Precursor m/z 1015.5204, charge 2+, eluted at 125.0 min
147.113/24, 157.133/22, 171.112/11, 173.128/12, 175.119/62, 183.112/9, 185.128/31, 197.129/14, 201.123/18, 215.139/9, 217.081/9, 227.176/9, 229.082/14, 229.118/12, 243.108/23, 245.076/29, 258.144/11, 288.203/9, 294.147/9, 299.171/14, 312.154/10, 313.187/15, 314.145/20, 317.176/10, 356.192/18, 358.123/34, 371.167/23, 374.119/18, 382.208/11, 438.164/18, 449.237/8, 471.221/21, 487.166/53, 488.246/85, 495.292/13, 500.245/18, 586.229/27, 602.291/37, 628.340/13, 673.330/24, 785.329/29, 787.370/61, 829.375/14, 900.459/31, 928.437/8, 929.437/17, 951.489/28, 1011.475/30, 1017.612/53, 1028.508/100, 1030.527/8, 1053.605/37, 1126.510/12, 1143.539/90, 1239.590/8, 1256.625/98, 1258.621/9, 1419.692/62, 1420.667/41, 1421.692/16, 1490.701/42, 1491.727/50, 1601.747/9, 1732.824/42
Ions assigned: y1 +R at 175.119 | y4 +PSE at 488.246 | y5 +N at 602.291 | y6 +A at 673.330 | y7 +N at 787.370 | y8 +L at 900.459 | y9 +Q at 1028.508 | y10 +D at 1143.539 | y11 +L at 1256.625 | y12 +Y at 1419.692 | y16 at 1732.824 | b2 +AL at 185.128 | y4-NH3 at 471.221 | y9-NH3 at 1011.475 | y10-NH3 at 1126.510 | y11-NH3 at 1239.590 | y14-NH3 at 1601.747 | a2 at 157.133 | internal LG at 171.112 | internal LD-CO at 201.123 | internal SE at 217.081 | internal LL at 227.176 | internal LD at 229.118 | internal GGQ at 243.108 | internal LNA at 299.171 | internal GGQA at 314.145 | internal QLN at 356.192
Proposed peptides: {"ALLGGQAYLDQLNANPSER": 0.99}
PTMs: none; Chemical formula: C87H140N26O30; Calculated monoisotopic mass: 2029.0229 Da; Precursor mass error: +1.7 ppm; Share of listed intensity explained: 56%; Bonds covered: 12 of 18; Observed mass: 2029.026 Da

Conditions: Organism(s): Schistosoma mansoni. Protease used: trypsin.